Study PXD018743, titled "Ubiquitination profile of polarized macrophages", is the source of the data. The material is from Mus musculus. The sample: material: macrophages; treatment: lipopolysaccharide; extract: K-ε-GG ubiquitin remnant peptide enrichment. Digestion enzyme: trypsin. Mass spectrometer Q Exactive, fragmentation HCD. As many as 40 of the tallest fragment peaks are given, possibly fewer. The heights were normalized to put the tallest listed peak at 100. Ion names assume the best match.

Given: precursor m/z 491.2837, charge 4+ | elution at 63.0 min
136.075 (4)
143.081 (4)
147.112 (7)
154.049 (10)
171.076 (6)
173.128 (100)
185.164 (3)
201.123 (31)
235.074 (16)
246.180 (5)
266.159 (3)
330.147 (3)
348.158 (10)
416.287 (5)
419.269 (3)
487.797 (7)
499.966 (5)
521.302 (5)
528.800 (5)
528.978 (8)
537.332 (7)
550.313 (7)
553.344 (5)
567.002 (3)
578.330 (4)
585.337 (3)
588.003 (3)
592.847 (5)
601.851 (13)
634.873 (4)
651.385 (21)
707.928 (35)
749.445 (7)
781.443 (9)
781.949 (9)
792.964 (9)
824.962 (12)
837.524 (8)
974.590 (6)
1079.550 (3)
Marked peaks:
147.112	y1
246.180	y2
416.287	y4
553.344	y5
837.524	y8
419.269	y8(2+)
974.590	y9
487.797	y9(2+)
537.332	y10(2+)
601.851	y11(2+)
651.385	y12(2+)
707.928	y13(2+)
781.443	y14(2+)
521.302	y14(3+)
824.962	y15(2+)
550.313	y15(3+)
588.003	y16(3+)
201.123	b2
592.847	y11-H2O(2+)
749.445	y14-CH4SO(2+)
792.964	y15-CH4SO(2+)
173.128	a2
235.074	internal SM(ox)
266.159	internal HK
330.147	internal LSM(ox)-H2O
348.158	internal LSM(ox)
781.949	y14(2+) iso1
Peptide candidates:
1) SLLSM(ox)LVEVHKGVHGLVK 99%
Modifications: oxidation on M5
Formula: C88H152N24O24S
Monoisotopic mass: 1961.1132 Da
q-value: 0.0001
Protein match: Carboxypeptidase D (Cpd, O89001)
Protein's organism: Mus musculus
Neutral mass: 1961.106 Da